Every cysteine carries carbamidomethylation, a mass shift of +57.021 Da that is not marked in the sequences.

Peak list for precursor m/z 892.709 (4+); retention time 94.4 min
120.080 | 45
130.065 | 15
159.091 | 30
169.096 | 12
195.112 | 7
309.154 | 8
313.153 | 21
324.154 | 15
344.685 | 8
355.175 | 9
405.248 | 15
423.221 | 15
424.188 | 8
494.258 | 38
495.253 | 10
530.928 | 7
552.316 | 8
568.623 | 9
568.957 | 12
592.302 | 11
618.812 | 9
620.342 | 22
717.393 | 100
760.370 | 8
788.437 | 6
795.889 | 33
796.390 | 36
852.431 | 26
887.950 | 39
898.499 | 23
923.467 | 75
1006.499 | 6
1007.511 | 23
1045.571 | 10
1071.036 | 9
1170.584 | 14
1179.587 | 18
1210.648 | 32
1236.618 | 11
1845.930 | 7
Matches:
* HQLIHGEAAHAAPDAALAAPAWSAPPEVAPPPLFF [fairly confident, 90%]
Modified residues: none
Chemical formula: C168H243N43O44
Theoretical neutral mass: 3566.8099 Da
Share of listed intensity explained: 88%
Organism: Homo sapiens
Order not fixed by the main ion series: H1-A12, P13-A15, P20-A21, W22-A24, P25-V28, P31-L33
Explained peaks: 313.15 y2; 620.34 y5; 717.39 y6; 788.44 y7; 1210.65 y11; 1236.62 b12; 618.81 b12++; 760.37 b15++; 795.89 b16++; 530.93 b16+++; 852.43 b17++; 568.62 b17+++; 887.95 b18++; 592.30 b18+++; 1845.93 b19; 923.47 b19++; 1007.51 b21++; 1179.59 b24++; 1170.58 b24-H2O++; 169.10 int AP; 195.11 int PP; 324.15 int PPE; 355.18 int PAW; 405.25 int PPPL; 423.22 int PPEV; 494.26 int PPEVA; 552.32 int PPPLF; 120.08 F immonium; 159.09 W immonium; 568.96 b17+++ M+1; 796.39 b16++ M+1

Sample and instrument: Material from Homo sapiens was analysed. Conditions of this sample: extract: whole proteome; method: triplex SILAC (light/medium/heavy), basic reversed-phase fractionation, Q Exactive; silac mix: light lenalidomide 1 uM, medium lenalidomide 10 uM, heavy DMSO; fraction: 19. The spectra were recorded with HCD fragmentation.